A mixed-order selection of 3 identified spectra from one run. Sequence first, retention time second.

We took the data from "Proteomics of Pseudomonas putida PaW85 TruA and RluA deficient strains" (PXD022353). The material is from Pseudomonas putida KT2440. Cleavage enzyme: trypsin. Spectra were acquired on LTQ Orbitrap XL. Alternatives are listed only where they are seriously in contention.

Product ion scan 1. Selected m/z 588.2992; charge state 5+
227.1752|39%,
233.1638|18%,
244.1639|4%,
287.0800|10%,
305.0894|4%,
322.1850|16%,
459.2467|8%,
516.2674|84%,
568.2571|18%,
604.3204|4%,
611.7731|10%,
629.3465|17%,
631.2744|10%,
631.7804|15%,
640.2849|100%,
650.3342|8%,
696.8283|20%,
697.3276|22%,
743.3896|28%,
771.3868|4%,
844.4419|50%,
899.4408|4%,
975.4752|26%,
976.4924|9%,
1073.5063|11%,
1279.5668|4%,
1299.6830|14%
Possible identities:
#1 LLSSVQGEKIDEVFIGSC(+57.02)MTNIGHFR (99%)
Assignments:
227.1752	b2
287.0800	internal GSC(+57.02)-H2O
305.0894	internal GSC(+57.02)
322.1850	y2
459.2467	y3
516.2674	y4
568.2571	y9++
611.7731	y10++
629.3465	y5
631.2744	y11-H2O++
631.7804	y11-NH3++
640.2849	y11++
650.3342	b12++
696.8283	y12++
697.3276	y12++ 13C
743.3896	y6
844.4419	y7
975.4752	y8
1279.5668	y11
1299.6830	b12
RT: 197.0 min

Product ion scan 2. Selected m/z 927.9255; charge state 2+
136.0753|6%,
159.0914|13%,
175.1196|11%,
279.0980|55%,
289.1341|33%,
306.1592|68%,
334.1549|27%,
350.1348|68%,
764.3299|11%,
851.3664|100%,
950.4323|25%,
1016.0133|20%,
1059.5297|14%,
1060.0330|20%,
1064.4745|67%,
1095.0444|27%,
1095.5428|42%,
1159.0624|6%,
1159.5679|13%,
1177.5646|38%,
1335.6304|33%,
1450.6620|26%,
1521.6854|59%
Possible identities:
#1 WFADGTLNVSSNC(+57.02)LDR (99%)
Assignments:
159.0914	imm. W
175.1196	y1
306.1592	a2
334.1549	b2
764.3299	y6
851.3664	y7
950.4323	y8
1064.4745	y9
1159.5679	y10-H2O
1177.5646	y10
1335.6304	y12
1450.6620	y13
1521.6854	y14
RT: 164.4 min

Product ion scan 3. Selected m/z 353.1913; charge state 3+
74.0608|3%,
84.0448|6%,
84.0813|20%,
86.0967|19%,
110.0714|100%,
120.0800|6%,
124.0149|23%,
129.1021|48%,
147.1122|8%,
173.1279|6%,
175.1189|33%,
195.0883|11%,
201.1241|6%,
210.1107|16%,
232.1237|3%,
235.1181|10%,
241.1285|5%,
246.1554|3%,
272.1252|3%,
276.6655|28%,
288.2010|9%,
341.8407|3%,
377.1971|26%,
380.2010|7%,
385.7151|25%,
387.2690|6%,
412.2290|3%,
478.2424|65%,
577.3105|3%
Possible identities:
#1 HGGKTVTMAR (99%)
Assignments:
74.0608	imm. T
84.0813	imm. K-NH3
110.0714	imm. H
173.1279	internal TV-CO
175.1189	y1
195.0883	b2
201.1241	internal TV
232.1237	b5-H2O++
241.1285	b5++
246.1554	y2
377.1971	y3
380.2010	b4
478.2424	y4
577.3105	y5
RT: 28.1 min